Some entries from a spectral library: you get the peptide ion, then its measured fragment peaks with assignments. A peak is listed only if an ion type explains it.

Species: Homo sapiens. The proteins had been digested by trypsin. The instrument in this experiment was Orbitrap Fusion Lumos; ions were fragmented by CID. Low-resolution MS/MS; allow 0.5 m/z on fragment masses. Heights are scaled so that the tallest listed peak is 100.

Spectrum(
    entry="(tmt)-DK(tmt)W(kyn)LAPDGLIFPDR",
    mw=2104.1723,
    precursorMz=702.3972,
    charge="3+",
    mass=[345.1, 351.9, 387.2, 446.8, 503.4, 515.2, 534.3, 539.0, 630.4, 645.0, 647.4, 673.6, 696.5, 730.0, 786.7, 817.5, 860.3, 864.6, 874.5, 881.3, 932.7, 966.3, 1005.8, 1029.5, 1030.5, 1076.6, 1077.7, 1100.6, 1101.6],
    h=[6, 7, 7, 16, 68, 5, 14, 98, 6, 100, 8, 14, 16, 24, 41, 42, 18, 13, 6, 23, 5, 33, 5, 50, 30, 12, 7, 16, 12],
    label=["b1", "b2 2+", "y3", "b3 2+", "b4 2+", "y9 2+", "y4", "b5 2+", "y5-NH3", "b7 2+", "y5", "b8 2+", "precursor-H2O 3+", "b9 2+", "b10 2+", "y7", "b11 2+", "a3", "b3-H2O", "y13 2+", "y8", "b13 2+", "b4", "y9", "y9 isotope", "b5", "b5 isotope", "y10", "y10 isotope"]
)
Confidence: fairly confident